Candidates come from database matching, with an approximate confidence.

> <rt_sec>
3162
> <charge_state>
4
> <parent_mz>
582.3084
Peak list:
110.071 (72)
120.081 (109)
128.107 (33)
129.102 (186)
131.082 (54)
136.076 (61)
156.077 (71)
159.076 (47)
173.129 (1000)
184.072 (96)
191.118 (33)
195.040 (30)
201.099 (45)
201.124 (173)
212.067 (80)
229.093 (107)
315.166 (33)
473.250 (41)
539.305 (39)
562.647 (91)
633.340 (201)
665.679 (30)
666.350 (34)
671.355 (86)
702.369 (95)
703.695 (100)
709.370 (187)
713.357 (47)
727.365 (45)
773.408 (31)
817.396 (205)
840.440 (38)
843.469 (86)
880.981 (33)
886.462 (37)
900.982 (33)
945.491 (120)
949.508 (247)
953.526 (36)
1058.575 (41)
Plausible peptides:
1) SINNPDMRVQILKDYVRQH, probability 99%
Mods: none; Formula: C100H164N32O30S; Mass error: +1.4 ppm; Bond coverage: 11 of 18; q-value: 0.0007
Fragment assignments: 156.077 (y(1)); 539.305 (y(4)); 702.369 (y(5)); 817.396 (y(6)); 945.491 (y(7)); 473.250 (y(7)++); 1058.575 (y(8)); 843.469 (y(13)++); 562.647 (y(13)+++); 900.982 (y(14)++); 949.508 (y(15)++); 633.340 (y(15)+++); 671.355 (y(16)+++); 709.370 (y(17)+++); 201.124 (b(2)); 315.166 (b(3)); 173.129 (a(2)); 201.099 (internal NN-CO); 229.093 (internal NN); 110.071 (H immonium); 136.076 (Y immonium)

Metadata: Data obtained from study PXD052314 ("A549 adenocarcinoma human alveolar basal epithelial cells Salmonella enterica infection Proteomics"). Species in the dataset: Escherichia coli and Homo sapiens. Sample conditions: strain: A549; material: cells. No protease was added before measurement. How were the spectra acquired? On Orbitrap Exploris 480, using HCD.